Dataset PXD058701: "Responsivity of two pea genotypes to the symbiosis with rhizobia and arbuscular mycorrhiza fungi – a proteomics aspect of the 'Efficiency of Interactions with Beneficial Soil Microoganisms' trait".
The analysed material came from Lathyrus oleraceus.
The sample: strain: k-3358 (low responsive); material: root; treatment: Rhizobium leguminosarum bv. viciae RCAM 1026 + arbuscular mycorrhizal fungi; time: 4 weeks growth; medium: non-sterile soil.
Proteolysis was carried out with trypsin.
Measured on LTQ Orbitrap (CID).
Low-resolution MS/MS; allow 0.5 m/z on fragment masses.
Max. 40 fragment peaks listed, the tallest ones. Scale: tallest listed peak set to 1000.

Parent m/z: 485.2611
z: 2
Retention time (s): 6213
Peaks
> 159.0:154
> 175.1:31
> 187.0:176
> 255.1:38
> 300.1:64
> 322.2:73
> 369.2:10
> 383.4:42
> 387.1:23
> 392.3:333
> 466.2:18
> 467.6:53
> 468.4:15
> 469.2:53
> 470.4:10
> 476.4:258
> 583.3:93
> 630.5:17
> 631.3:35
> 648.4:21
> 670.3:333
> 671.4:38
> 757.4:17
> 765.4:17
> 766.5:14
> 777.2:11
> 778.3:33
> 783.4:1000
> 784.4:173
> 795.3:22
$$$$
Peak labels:
175.1	y1 +R
322.2	y2 +F
469.2	y3 +F
583.3	y4 +N
670.3	y5 +S
783.4	y6 +L
392.3	y6++
187.0	b2 +SV
300.1	b3 +L
387.1	b4 +S
648.4	b6 +NF
795.3	b7 +F
765.4	y6-H2O
369.2	b4-H2O
631.3	b6-NH3
778.3	b7-NH3
159.0	a2
476.4	p-H2O++
470.4	y3 iso1
671.4	y5 iso1
784.4	y6 iso1
Hits: {"SVLSNFFR": "99%"}
Formula: C45H68N12O12 | Calculated mass: 968.5080 Da | Share of listed intensity explained: 93% | Backbone bonds with an ion: 6 of 7 | Measured neutral mass: 968.508 Da